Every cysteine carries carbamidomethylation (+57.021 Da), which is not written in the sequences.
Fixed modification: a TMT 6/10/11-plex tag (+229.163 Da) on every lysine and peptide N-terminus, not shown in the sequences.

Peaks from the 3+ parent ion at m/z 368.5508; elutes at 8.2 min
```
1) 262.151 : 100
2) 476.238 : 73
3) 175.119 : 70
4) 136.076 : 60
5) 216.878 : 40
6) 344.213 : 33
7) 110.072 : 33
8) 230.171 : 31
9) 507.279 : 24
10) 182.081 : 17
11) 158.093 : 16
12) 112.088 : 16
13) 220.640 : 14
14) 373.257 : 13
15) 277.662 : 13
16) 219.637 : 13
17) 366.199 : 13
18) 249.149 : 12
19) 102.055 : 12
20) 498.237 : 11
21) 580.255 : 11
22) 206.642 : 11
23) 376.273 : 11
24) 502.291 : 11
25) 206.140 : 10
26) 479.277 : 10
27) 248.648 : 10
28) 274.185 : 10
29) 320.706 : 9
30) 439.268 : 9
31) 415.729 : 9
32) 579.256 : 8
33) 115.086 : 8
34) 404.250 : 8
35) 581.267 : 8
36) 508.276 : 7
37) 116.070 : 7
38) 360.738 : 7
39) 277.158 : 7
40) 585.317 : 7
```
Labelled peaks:
175.119 y1
230.171 tag ion
158.093 y1-17
112.088 immonium R-17
373.257 y3
366.199 b4^2
102.055 immonium E
502.291 y4
274.185 y2
415.729 b5^2
585.317 b3-17
Best candidate: TRDEVVR
Confidence in the match: tentative
Competing matches: RSEEVVR [doubtful]
Precursor neutral mass: 1102.631 Da

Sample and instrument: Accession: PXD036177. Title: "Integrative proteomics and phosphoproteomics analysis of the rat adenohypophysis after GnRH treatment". Taxon: Rattus norvegicus. Conditions of this sample: material: adenohypophysis; multiplexed conditions: negative control and GnRH (gonadorelin) treated. Digestion of the proteins employed trypsin. Recorded with HCD fragmentation (instrument: Q Exactive HF).